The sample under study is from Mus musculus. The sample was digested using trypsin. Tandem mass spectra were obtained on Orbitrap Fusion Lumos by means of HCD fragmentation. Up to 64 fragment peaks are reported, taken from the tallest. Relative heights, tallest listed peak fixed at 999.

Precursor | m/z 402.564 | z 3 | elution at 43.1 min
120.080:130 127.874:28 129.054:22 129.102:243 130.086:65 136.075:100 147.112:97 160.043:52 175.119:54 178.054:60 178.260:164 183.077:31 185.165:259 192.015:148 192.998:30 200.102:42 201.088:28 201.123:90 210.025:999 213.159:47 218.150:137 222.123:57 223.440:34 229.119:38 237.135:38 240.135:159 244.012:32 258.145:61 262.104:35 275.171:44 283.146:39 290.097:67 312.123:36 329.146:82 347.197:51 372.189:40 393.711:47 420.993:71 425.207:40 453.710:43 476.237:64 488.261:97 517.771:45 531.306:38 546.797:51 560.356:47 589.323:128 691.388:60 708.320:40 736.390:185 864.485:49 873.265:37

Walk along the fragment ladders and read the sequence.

At charge 3+, a precursor m/z of 402.564 gives a neutral mass of 1204.670 Da.

The y series goes from the C-terminus, and its starting value is water plus a proton (19.018):
y1 147.112: +128.094 = K
y2 218.150: +71.038 = A
y3 347.197: +129.047 = E
y4 476.237: +129.040 = E
y5 589.323: +113.086 = L/I
y6 736.390: +147.067 = F
y7 864.485: +128.095 = K
From the last y ion up to MH+: 341.19 = unidentified residues

The steps fix [gap 341.19]KFLEEAK, where a mass stands for residues that they leave open. Read L as L or I.

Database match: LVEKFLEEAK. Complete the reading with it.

341.19 = LVE (calculated 341.195)
Its calculated mass is 1204.670 Da, and the precursor gives 1204.670.

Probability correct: 0.99
Explained peaks: immonium F 120.080 | y1-H2O 129.102 | y1-NH3 130.086 | y1 147.112 | a2 185.165 | y2-NH3 201.123 | b2 213.159 | y2 218.150 | y3 347.197 | y4 476.237 | y8-H2O²⁺ 488.261 | y9²⁺ 546.797 | y5 589.323 | y6 736.390 | y7 864.485